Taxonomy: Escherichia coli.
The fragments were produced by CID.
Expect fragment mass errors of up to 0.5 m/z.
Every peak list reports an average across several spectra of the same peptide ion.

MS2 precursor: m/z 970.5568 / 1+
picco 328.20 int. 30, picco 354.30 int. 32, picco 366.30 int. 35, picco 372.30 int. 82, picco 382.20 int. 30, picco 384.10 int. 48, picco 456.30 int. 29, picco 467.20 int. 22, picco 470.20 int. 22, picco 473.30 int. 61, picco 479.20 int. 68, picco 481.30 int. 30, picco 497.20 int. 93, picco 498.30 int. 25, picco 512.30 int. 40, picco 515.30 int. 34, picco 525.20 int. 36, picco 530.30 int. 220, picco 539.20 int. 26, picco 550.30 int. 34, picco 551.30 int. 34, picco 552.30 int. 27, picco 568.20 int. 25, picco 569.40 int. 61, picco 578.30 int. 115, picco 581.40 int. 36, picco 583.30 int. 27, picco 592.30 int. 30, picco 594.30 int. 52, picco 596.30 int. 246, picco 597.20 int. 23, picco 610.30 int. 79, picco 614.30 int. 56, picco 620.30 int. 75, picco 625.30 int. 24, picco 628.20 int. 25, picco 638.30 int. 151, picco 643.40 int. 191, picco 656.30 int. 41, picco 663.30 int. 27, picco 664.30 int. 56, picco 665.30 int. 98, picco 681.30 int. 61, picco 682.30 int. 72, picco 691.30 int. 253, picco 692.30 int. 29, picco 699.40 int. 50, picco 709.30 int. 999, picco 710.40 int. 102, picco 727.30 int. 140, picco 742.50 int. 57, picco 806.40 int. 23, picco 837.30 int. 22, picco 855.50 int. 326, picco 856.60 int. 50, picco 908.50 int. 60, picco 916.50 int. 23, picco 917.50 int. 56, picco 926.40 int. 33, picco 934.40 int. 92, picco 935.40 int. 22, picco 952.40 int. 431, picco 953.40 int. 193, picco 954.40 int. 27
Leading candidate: DLVIGTGAPK
Certainty: confident
Modified residues: none | Formula: C43H75N11O14 | Calculated mass: 969.5495 Da | Share of listed intensity explained: 40% | Bonds covered: 5 of 9 | Species: Escherichia coli | Order taken from the database: L2-V3, G5-T6, G7-A8, P9-K10
Assignments: {"372.30": "y4", "530.30": "y6", "643.40": "y7", "855.50": "y9", "727.30": "b8", "638.30": "b7-H2O", "709.30": "b8-H2O", "710.40": "b8-H2O 13C", "856.60": "y9 13C"}